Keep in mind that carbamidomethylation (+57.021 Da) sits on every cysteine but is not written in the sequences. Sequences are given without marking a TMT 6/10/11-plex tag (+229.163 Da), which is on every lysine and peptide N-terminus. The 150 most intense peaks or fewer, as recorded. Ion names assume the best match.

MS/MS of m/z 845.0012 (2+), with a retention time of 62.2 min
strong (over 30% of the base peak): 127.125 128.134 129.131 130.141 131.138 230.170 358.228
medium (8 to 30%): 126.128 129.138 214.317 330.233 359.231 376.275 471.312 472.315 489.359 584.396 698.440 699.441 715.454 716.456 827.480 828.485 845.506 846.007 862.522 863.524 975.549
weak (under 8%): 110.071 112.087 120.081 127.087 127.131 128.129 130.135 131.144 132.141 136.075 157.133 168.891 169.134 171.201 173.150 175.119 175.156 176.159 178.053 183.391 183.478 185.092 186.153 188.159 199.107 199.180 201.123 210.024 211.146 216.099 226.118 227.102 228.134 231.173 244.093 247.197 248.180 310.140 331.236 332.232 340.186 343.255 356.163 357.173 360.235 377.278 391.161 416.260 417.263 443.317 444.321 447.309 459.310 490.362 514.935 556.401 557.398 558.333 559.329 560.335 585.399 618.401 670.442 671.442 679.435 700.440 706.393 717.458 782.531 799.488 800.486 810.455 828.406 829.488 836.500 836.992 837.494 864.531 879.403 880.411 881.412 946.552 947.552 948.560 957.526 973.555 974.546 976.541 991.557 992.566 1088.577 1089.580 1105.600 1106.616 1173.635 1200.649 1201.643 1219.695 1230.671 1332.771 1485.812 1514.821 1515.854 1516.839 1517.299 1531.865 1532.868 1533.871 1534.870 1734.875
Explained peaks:
y1 +K	376.275
y2 +L	489.359
y3 +E	618.401
y4 +P	715.454
y5 +F	862.522
y6 +E	991.557
y7 +N	1105.600
b1 +Q	358.228
b2 +L	471.312
b3 +L	584.396
b4 +N	698.440
b5 +E	827.480
b6 +F	974.546
b8 +PE	1200.649
y6-H2O	973.555
y7-NH3	1088.577
b5-NH3	810.455
b6-NH3	957.526
a1	330.233
a2	443.317
a3	556.401
a4	670.442
a5	799.488
a6	946.552
internal-PE-CO	199.107
internal-NE-CO	216.099
internal-PE	227.102
internal-LN	228.134
internal-NE	244.093
internal-PEL	340.186
internal-NEF	391.161
imm(F)	120.081
cleaved tag	230.170
tag reporter	126.128
tag reporter	127.125
tag reporter	127.131
tag reporter	128.129
tag reporter	128.134
tag reporter	129.131
tag reporter	129.138
tag reporter	130.135
tag reporter	130.141
tag reporter	131.138
tag reporter	131.144
tag reporter+i	132.141
cleaved tag+i	231.173
a1+i	331.236
b1+i	359.231
b1+2i	360.235
y1+i	377.278
a2+i	444.321
b2+i	472.315
y2+i	490.362
b3+i	585.399
a4+i	671.442
b4+i	699.441
b4+2i	700.440
y4+i	716.456
y4+2i	717.458
a5+i	800.486
b5+i	828.485
b5+2i	829.488
Peptide call: QLLNEFPELK
Conf.: 99%
Formula: C73[13C]8H131N15[15N]2O21 | Precursor mass error: -2.1 ppm | Share of listed intensity explained: 79% | Precursor neutral mass: 1687.988 Da

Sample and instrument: The digesting enzyme was trypsin.